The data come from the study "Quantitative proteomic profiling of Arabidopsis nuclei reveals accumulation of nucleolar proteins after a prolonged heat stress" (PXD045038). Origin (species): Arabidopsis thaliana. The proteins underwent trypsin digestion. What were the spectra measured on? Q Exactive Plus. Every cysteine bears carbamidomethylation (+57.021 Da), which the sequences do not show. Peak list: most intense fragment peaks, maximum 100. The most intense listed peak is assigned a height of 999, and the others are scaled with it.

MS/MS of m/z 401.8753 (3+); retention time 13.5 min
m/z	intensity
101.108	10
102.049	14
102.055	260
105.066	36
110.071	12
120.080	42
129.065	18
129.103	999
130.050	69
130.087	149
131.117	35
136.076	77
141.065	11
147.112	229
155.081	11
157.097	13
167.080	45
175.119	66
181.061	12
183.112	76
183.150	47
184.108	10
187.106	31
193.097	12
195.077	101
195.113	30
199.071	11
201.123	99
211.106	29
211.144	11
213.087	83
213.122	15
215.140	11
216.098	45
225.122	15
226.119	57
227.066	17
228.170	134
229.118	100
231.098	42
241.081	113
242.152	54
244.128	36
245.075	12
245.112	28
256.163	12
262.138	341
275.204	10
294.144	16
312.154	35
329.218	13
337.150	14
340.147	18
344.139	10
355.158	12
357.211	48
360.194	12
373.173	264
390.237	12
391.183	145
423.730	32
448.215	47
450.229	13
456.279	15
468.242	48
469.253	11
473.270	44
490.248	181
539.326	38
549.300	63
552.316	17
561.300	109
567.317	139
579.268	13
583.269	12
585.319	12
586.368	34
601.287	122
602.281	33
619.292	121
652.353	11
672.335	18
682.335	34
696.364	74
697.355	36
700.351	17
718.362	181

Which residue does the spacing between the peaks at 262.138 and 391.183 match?
The separation is 129.045, consistent with glutamate (E) at residue mass 129.043.

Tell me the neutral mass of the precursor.
Mass (neutral) 1202.604 Da, computed as (m/z − 1.00728) × 3.

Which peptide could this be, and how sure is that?
EEVKVEVEDK 99%

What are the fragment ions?
* 101.108 = Imm-K
* 102.055 = a1
* 129.103 = y1-H2O
* 130.087 = y1-NH3
* 147.112 = y1
* 201.123 = internal EV-CO
* 211.106 = internal EV-H2O
* 227.066 = internal ED-H2O
* 228.170 = internal VK
* 229.118 = internal EV
* 231.098 = a2
* 241.081 = b2-H2O
* 244.128 = y2-H2O
* 245.075 = internal ED
* 245.112 = y2-NH3
* 262.138 = y2
* 340.147 = b3-H2O
* 357.211 = internal EVK
* 373.173 = y3-H2O
* 391.183 = y3
* 423.730 = y7^2+
* 456.279 = internal EVKV
* 468.242 = b4-H2O
* 473.270 = y8^2+
* 490.248 = y4
* 567.317 = b5-H2O
* 585.319 = b5
* 601.287 = y5-H2O
* 619.292 = y5
* 696.364 = b6-H2O
* 700.351 = y6-H2O
* 718.362 = y6